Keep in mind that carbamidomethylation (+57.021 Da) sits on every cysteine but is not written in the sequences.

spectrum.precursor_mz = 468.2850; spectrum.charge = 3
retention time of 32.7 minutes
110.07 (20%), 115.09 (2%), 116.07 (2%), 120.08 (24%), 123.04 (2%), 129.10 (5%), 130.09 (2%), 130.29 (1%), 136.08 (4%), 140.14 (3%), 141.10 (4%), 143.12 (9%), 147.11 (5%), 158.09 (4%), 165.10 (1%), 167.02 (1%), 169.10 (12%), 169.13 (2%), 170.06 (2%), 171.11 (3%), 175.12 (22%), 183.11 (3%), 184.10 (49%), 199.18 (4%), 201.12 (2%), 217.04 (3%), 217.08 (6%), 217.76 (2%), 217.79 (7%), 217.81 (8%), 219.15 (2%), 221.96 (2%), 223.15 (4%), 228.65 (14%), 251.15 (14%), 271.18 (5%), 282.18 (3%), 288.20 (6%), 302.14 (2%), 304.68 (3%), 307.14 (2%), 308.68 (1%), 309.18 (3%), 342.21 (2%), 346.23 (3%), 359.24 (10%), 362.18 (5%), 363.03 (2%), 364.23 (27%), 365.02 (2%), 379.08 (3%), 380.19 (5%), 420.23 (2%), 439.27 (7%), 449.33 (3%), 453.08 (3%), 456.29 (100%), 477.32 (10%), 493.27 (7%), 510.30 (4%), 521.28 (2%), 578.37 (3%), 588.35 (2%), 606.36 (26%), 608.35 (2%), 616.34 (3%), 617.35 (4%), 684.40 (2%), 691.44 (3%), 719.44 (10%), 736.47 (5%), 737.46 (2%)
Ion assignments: y4 at 456.29; b3 at 364.23; b5 at 606.36; y1 at 175.12; immonium H at 110.07; internal-IH at 251.15; y4++ at 228.65; internal-PA at 169.10; b6 at 719.44; y3 at 359.24; b4 at 477.32; y4-NH3 at 439.27; internal-IHLE at 493.27; y2 at 288.20; internal-HLE at 380.19; y2-NH3 at 271.18; internal-HLE-H2O at 362.18; a2 at 199.18; y1-NH3 at 158.09; internal-IH-CO at 223.15; internal-PA-CO at 141.10; a4 at 449.33; a5 at 578.37; internal-PAI at 282.18; b3-H2O at 346.23; y3-NH3 at 342.21; y5 at 684.40; b5-H2O at 588.35
Leading candidate: LIHLEIK(succ)PAIR
Confidence in the match: 99%
Lower-ranked matches: -
Formula: C65H111N17O17
Cleavages seen: 8 of 10
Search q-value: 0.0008
Source protein: Dual specificity mitogen-activated protein kinase kinase 1 (Map2k1, P31938)
Organism: Mus musculus
Observed mass: 1401.833 Da

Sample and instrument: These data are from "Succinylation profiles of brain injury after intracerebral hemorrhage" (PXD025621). Sample from Mus musculus. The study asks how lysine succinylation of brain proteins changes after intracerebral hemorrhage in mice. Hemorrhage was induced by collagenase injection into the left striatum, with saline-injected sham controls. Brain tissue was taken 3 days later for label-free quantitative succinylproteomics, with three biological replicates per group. Sample details: strain: C57BL/6; material: brain tissue; treatment: sham (saline injection); time: 3 days after surgery; extract: succinyllysine-enriched peptides. Proteins were cut into peptides with trypsin. MS2 spectra: HCD, acquired on Q Exactive HF.